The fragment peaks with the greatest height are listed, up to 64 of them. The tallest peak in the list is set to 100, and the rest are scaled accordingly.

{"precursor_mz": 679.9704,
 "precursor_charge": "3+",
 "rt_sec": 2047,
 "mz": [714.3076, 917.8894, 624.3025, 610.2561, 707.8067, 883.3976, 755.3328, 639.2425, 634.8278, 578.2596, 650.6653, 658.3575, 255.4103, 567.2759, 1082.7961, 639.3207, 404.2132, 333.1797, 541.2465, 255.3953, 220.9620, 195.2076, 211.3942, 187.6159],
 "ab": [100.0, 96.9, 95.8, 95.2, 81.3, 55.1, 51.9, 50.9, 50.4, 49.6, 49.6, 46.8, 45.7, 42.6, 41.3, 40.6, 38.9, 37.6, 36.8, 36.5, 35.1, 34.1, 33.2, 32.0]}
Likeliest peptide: M[+15.9949]RFTSGSGSEVQMGYAEGK
Conf.: 90%
Monoisotopic mass: 2036.8932 Da; Observed mass: 2036.889 Da; Residues whose order the peaks leave open: M1-V11, G18-K19
Marked peaks:
  333.1797 y3
  404.2132 y4
  567.2759 y5
  578.2596 b11(2+)
  624.3025 y6
  707.8067 b13(2+)
  755.3328 y7
  883.3976 y8
  917.8894 b17(2+)

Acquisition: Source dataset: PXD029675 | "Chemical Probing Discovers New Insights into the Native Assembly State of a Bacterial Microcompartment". organism=Salmonella enterica subsp. enterica serovar Typhimurium str. LT2. Conditions of this sample: strain: LT2; treatment: DSSO cross-linker. Peptides were produced with trypsin as the protease. Acquired on Orbitrap Fusion Lumos with CID.